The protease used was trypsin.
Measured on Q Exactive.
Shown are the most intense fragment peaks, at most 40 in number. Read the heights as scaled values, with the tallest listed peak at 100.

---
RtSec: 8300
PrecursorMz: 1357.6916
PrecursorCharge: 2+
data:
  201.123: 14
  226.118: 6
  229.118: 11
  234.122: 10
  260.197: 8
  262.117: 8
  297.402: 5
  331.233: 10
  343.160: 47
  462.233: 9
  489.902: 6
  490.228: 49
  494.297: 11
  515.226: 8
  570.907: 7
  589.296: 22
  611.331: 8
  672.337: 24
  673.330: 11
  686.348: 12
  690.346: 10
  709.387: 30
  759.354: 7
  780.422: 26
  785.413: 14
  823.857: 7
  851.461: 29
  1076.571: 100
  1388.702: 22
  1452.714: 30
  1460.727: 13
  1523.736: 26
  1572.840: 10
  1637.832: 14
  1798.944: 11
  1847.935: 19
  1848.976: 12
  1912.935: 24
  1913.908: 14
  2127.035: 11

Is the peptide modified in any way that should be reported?
Modified: yes (oxidation on M15).

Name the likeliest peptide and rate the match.
DLNFVTISSTLATQM[Oxidation]PQAAGSAYALK
Confidence: 99%

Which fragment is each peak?
ion	m/z
y(2) +LK	260.197
y(3) +A	331.233
y(4) +Y	494.297
y(7) +GSA	709.387
y(8) +A	780.422
y(9) +A	851.461
y(11) +PQ	1076.571
y(14) +TQM[Oxidation]	1452.714
b(2) +DL	229.118
b(3) +N	343.160
b(4) +F	490.228
b(5) +V	589.296
b(6) +T	690.346
y(16)-CH4SO	1572.840
y(19)-CH4SO	1847.935
b(6)-H2O	672.337
b(7)-H2O	785.413
a(2)	201.123
a(4)	462.233
internal-PQ	226.118
internal-NF-CO	234.122
internal-NF	262.117

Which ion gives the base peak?
m/z 1076.571 represents y(11), namely the last 11 residues (PQAAGSAYALK), charge 1+.